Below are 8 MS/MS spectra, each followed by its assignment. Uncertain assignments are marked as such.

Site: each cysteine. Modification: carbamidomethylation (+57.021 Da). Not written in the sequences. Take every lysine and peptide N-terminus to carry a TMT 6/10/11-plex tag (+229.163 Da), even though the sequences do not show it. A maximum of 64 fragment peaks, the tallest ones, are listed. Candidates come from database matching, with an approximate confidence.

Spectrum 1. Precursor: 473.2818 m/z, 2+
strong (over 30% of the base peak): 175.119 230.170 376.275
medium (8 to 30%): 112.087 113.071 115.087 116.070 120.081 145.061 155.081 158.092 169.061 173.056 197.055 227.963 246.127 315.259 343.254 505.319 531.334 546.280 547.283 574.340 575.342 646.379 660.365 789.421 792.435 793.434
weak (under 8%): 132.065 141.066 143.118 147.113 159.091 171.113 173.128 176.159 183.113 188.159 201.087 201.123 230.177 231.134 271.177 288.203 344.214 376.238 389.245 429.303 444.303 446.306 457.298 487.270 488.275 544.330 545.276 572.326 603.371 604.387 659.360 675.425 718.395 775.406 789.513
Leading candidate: no confident match

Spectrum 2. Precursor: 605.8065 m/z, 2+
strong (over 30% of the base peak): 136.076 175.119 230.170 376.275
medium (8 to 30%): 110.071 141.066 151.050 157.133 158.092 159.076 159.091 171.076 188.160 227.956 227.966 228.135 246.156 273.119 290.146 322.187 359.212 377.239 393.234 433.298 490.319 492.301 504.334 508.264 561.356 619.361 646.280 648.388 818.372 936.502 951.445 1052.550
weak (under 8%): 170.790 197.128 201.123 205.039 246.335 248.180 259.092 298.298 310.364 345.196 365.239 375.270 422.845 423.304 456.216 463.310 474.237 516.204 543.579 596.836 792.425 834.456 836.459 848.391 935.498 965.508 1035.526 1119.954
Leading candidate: YVWNEDR - 60%
Peak assignments: {"imm Y": 136.076, "y1-NH3": 158.092, "imm W": 159.091, "y1": 175.119, "tag ion": 230.170, "y2-NH3": 273.119, "y2": 290.146, "a1": 365.239, "b1": 393.234, "b2": 492.301, "y4-NH3": 516.204, "b4": 792.425, "y6": 818.372}

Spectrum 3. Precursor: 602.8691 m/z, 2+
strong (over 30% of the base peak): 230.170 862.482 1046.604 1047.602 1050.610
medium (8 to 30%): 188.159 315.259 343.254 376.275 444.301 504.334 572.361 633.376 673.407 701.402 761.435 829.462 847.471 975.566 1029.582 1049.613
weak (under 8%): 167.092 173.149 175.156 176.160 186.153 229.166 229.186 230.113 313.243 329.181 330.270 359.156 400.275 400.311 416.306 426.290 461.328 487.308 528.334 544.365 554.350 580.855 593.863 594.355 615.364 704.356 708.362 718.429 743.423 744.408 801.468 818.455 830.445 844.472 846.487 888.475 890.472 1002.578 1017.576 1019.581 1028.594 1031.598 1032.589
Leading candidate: LTQEAGK - 35%
Peak assignments: {"int(TQ)": 230.113, "tag ion": 230.170, "a1": 315.259, "b1": 343.254, "int(TQE)": 359.156, "y1": 376.275, "a2": 416.306, "b2-H2O": 426.290, "b2": 444.301, "y3-NH3": 487.308, "y3": 504.334, "a3": 544.365, "b3-H2O": 554.350, "b3": 572.361, "precursor-H2O^2+": 593.863, "precursor-NH3^2+": 594.355, "y4-H2O": 615.364, "y4": 633.376, "a4": 673.407, "b4": 701.402, "y5-H2O": 743.423, "y5-NH3": 744.408, "y5": 761.435, "a6": 801.468, "b6": 829.462, "y6-H2O": 844.472, "y6": 862.482}

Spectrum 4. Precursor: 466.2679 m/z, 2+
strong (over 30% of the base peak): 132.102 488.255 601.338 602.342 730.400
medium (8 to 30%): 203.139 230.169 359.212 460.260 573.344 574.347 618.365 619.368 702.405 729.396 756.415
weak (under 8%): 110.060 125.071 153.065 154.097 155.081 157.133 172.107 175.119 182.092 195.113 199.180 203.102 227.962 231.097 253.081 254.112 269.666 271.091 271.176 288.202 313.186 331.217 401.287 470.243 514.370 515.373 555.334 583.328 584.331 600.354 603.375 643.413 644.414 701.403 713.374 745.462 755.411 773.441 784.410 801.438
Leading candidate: unassigned

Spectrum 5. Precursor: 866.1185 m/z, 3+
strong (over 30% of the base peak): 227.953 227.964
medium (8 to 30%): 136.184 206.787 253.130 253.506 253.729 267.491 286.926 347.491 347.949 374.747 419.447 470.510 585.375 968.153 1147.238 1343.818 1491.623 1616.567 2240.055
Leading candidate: unidentified

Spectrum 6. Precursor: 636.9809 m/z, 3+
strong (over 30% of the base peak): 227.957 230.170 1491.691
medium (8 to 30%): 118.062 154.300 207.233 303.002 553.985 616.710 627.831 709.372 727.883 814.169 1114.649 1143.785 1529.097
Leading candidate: no peptide assigned

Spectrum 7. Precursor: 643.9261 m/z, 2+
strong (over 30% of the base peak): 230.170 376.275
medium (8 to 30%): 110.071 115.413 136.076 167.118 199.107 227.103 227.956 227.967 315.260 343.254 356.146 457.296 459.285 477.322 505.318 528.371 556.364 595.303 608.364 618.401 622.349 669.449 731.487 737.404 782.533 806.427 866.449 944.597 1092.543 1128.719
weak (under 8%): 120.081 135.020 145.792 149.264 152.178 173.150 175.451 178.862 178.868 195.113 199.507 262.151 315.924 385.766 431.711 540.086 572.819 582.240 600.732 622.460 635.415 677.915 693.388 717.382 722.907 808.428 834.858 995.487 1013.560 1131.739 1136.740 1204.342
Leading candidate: INVLIEK - 90%
Backbone bonds with an ion: 6 of 6
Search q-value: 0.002
Order not shown by the fragments: none
Peak assignments: {"tag ion": 230.170, "a1": 315.260, "b1": 343.254, "y1": 376.275, "b2": 457.296, "y2": 505.318, "a3": 528.371, "b3": 556.364, "y3": 618.401, "precursor-NH3^2+": 635.415, "b4": 669.449, "y4": 731.487, "b5": 782.533, "y6": 944.597}

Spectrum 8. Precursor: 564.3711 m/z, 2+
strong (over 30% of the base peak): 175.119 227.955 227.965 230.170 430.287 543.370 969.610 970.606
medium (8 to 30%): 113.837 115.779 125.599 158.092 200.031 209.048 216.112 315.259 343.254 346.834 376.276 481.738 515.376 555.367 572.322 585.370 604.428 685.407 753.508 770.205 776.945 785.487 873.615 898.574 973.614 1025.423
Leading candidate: LSIPITVR - 55%
Peak assignments: {"y1-NH3": 158.092, "y1": 175.119, "tag ion": 230.170, "a1": 315.259, "b1": 343.254, "b2": 430.287, "a3": 515.376, "b3": 543.370, "precursor-H2O^2+": 555.367, "y5": 585.370, "b5": 753.508, "y7": 785.487}

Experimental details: The sample derives from Drosophila melanogaster. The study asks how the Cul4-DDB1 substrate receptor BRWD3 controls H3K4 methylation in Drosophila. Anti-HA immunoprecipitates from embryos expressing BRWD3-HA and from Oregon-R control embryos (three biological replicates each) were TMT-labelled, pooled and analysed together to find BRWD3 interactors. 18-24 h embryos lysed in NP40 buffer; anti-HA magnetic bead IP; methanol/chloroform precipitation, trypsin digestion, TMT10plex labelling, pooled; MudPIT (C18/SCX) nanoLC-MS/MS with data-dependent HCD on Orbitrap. Recorded for this sample: material: embryos; time: 18-24 h after egg laying; extract: anti-HA immunoprecipitation; mixed conditions: BRWD3-HA IP and Oregon-R control IP, 3 replicates each. The enzyme used for digestion was trypsin. Note that the data were acquired on Orbitrap Fusion with HCD fragmentation.